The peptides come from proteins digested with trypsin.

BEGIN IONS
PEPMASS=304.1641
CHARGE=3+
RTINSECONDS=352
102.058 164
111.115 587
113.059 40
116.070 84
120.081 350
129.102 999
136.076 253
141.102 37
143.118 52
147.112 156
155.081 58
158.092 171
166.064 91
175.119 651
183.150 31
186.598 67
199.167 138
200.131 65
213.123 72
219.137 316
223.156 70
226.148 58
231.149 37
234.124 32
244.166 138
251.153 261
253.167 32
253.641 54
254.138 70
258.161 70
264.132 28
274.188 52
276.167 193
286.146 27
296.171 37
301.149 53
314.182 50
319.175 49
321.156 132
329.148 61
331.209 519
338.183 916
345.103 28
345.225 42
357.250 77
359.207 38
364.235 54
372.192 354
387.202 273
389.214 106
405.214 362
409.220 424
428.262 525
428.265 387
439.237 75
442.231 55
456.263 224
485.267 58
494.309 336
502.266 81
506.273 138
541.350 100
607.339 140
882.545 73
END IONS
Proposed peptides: {"KFEPAYR": 0.99}
Theoretical neutral mass: 909.4709 Da
Precursor error: -0.4 ppm
Explained intensity: 34%
Bond coverage: 4 of 6
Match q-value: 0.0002
Precursor neutral mass: 909.470 Da
Residues whose order the peaks leave open: K1-E3
Annotated peaks:
120.081 → Imm-F
136.076 → Imm-Y
158.092 → y1-NH3
175.119 → y1
253.641 → y4^2
258.161 → b2-H2O
321.156 → y2-NH3
338.183 → y2
387.202 → b3-H2O
405.214 → b3
409.220 → y3
502.266 → b4
506.273 → y4